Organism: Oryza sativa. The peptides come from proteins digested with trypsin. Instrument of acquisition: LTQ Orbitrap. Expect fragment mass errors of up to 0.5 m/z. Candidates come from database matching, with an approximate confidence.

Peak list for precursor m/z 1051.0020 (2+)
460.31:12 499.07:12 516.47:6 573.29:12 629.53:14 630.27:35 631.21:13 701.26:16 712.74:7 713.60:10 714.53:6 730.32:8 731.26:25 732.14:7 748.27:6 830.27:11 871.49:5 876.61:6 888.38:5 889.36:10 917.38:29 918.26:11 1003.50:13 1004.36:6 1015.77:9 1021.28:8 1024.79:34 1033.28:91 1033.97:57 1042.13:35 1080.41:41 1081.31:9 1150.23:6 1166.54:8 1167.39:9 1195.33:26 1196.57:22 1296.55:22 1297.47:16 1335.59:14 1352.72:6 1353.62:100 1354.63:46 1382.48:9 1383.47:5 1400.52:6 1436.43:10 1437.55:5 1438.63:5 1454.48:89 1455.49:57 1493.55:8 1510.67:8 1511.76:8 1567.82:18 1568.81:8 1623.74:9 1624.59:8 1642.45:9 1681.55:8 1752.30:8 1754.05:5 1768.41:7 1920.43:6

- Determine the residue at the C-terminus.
  That is lysine (K).

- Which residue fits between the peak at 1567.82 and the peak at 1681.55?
  They sit 113.73 apart, and that matches asparagine (N) (residue mass 114.04).

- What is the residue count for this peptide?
  Its length is 20 residues.

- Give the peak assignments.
  y4 460.31; y5 +I 573.29; y7 +GA 701.26; y8 +E 830.27; y9 +S 917.38; y10 +Y 1080.41; y11 +D 1195.33; y12 +T 1296.55; y13 +G 1353.62; y14 +T 1454.48; y15 +L 1567.82; y16 +N 1681.55; b7 748.27; b10 +GTD 1021.28; b13 +YSE 1400.52; y13-H2O 1335.59; b6-NH3 630.27; b7-H2O 730.32; b7-NH3 731.26; b9-H2O 888.38; b9-NH3 889.36; b10-H2O 1003.50; b11-H2O 1166.54; b11-NH3 1167.39; b13-H2O 1382.48; b15-H2O 1510.67; b16-H2O 1623.74; p-H2O^2 1042.13; b6-NH3 isotope 631.21; b7-NH3 isotope 732.14; y9 isotope 918.26; y10 isotope 1081.31; y12 isotope 1297.47; y13 isotope 1354.63; y14 isotope 1455.49; b15-H2O isotope 1511.76; y15 isotope 1568.81

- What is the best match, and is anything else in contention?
  QGFSNLTGTDYSEGAIELAK
Confidence: secure

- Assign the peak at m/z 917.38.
  The signal at m/z 917.38 is annotated y9: the last 9 residues (SEGAIELAK), charge 1+.

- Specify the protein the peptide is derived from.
  Protein-lysine N-methyltransferase OsJ_03050 (OsJ_03050, B9EYN9), residues 188 to 207.

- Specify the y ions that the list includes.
  y4, y5, y7, y8, y9, y10, y11, y12, y13, y14, y15 and y16.